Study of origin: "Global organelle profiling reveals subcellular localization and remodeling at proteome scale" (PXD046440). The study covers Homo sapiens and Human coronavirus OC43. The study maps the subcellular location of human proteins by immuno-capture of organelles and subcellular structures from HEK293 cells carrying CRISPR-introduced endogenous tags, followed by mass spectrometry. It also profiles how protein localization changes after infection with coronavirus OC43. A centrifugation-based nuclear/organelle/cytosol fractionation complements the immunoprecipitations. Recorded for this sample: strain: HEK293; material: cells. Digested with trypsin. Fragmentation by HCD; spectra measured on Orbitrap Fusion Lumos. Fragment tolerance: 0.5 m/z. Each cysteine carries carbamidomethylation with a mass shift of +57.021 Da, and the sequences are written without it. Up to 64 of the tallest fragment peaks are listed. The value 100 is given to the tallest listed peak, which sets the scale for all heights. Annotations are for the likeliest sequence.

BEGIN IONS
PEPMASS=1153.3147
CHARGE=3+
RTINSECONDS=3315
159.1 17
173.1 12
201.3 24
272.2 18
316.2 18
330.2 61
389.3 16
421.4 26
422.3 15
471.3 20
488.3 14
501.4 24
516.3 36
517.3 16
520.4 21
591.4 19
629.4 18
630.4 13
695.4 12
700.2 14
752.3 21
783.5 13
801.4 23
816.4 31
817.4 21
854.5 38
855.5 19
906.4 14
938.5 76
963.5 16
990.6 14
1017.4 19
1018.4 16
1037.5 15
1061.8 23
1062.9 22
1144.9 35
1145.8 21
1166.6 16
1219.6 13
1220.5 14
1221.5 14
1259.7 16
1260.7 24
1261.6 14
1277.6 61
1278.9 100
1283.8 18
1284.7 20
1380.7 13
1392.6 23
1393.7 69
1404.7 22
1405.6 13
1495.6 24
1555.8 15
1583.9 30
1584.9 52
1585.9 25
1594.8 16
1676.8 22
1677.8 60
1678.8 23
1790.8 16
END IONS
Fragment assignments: {"816.4": "y7", "1583.9": "b16", "501.4": "y4", "1061.8": "b11", "1404.7": "y28^2", "1283.8": "y12 or y25^2", "1259.7": "b13", "1221.5": "b25^2", "990.6": "b10"}
Likeliest peptide: EPVRAPAVAVAPTPVQPPIIVAPVATVPAM(+15.99)PQEK at M+1, probability 30%; or none of these, probability 70%
Measured neutral mass: 3456.922 Da (M+1 peak)